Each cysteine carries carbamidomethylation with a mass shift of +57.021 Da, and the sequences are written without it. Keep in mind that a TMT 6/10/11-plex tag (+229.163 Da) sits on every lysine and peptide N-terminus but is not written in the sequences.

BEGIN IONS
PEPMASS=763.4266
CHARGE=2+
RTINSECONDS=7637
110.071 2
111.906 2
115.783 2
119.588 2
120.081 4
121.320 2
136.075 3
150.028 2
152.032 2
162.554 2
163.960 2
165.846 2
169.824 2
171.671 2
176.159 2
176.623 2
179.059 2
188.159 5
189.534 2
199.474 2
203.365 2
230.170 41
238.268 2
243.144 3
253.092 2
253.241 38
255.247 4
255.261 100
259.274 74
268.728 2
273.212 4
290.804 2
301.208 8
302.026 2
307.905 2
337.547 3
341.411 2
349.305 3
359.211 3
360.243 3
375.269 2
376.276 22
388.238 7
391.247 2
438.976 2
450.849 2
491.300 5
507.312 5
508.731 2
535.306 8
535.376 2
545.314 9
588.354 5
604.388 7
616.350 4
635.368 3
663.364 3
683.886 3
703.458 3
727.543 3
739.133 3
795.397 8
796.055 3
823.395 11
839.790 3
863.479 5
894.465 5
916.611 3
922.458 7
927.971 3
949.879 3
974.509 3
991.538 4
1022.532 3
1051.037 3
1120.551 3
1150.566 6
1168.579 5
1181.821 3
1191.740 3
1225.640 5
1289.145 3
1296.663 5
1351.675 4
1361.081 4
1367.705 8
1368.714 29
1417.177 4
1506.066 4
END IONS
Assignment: no confident match
Precursor neutral mass: 1524.839 Da

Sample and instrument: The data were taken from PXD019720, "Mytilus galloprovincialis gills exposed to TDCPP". The specimen is from Mytilus galloprovincialis. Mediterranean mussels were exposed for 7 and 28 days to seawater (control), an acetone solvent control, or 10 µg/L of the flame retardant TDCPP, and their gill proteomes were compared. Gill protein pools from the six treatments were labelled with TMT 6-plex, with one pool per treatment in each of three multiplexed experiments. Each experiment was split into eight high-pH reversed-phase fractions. The sample: run type: fraction series; material: gills; mixed conditions: control, solvent control (acetone) and TDCPP 10 µg/L at 7 and 28 days; extract: high pH reversed-phase peptide fraction; fraction: fraction 6. For digestion, trypsin was used. The mass spectrometer was LTQ Orbitrap Elite.